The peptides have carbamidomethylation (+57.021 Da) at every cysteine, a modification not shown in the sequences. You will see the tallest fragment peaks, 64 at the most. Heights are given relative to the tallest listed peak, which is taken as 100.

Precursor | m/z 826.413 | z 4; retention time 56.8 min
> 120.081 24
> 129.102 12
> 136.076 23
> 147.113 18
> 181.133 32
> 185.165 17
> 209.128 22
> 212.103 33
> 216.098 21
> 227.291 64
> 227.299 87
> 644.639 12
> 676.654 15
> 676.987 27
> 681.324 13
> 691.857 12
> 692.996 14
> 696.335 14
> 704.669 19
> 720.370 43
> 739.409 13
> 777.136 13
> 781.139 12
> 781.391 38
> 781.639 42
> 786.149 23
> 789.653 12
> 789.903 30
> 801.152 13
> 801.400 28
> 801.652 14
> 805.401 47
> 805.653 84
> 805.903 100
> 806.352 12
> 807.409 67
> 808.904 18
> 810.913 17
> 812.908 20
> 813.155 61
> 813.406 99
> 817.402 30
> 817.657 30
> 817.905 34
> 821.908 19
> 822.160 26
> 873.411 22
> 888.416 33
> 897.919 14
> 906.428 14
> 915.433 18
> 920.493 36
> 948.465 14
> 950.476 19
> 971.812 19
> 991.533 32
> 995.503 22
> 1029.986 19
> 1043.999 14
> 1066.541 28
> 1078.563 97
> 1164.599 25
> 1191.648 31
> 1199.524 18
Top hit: K[Hex]VADALTNAVAHVDDM[Oxidation]PNALSALSDLHAHK (35%)
Peak assignments:
> 120.081 24 [unassigned]
> 129.102 12 [y(1)-H2O]
> 136.076 23 [unassigned]
> 147.113 18 [y(1)]
> 181.133 32 [unassigned]
> 185.165 17 [unassigned]
> 209.128 22 [unassigned]
> 212.103 33 [unassigned]
> 216.098 21 [unassigned]
> 227.291 64 [unassigned]
> 227.299 87 [unassigned]
> 644.639 12 [unassigned]
> 676.654 15 [unassigned]
> 676.987 27 [unassigned]
> 681.324 13 [unassigned]
> 691.857 12 [unassigned]
> 692.996 14 [unassigned]
> 696.335 14 [y(19)^3+]
> 704.669 19 [b(19)^3+]
> 720.370 43 [unassigned]
> 739.409 13 [unassigned]
> 777.136 13 [unassigned]
> 781.139 12 [unassigned]
> 781.391 38 [unassigned]
> 781.639 42 [unassigned]
> 786.149 23 [unassigned]
> 789.653 12 [unassigned]
> 789.903 30 [unassigned]
> 801.152 13 [unassigned]
> 801.400 28 [unassigned]
> 801.652 14 [unassigned]
> 805.401 47 [unassigned]
> 805.653 84 [unassigned]
> 805.903 100 [unassigned]
> 806.352 12 [unassigned]
> 807.409 67 [y(7)]
> 808.904 18 [unassigned]
> 810.913 17 [y(15)^2+]
> 812.908 20 [unassigned]
> 813.155 61 [unassigned]
> 813.406 99 [unassigned]
> 817.402 30 [unassigned]
> 817.657 30 [unassigned]
> 817.905 34 [unassigned]
> 821.908 19 [precursor-H2O^4+]
> 822.160 26 [precursor-NH3^4+]
> 873.411 22 [unassigned]
> 888.416 33 [unassigned]
> 897.919 14 [unassigned]
> 906.428 14 [b(16)-H2O^2+]
> 915.433 18 [b(16)^2+]
> 920.493 36 [y(8)]
> 948.465 14 [unassigned]
> 950.476 19 [unassigned]
> 971.812 19 [y(28)^3+]
> 991.533 32 [y(9)]
> 995.503 22 [unassigned]
> 1029.986 19 [unassigned]
> 1043.999 14 [y(19)^2+]
> 1066.541 28 [unassigned]
> 1078.563 97 [y(10)]
> 1164.599 25 [unassigned]
> 1191.648 31 [y(11)]
> 1199.524 18 [unassigned]

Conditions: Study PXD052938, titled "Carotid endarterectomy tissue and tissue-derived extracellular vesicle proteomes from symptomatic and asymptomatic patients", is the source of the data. The sample derives from Homo sapiens. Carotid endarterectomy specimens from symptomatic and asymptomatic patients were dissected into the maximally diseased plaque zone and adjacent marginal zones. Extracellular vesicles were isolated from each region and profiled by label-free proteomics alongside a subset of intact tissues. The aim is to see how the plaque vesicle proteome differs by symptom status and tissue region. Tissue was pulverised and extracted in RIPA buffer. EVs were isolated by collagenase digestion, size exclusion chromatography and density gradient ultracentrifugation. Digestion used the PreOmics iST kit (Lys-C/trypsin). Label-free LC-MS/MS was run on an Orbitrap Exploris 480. The protease used was trypsin. Acquisition: HCD on Orbitrap Exploris 480.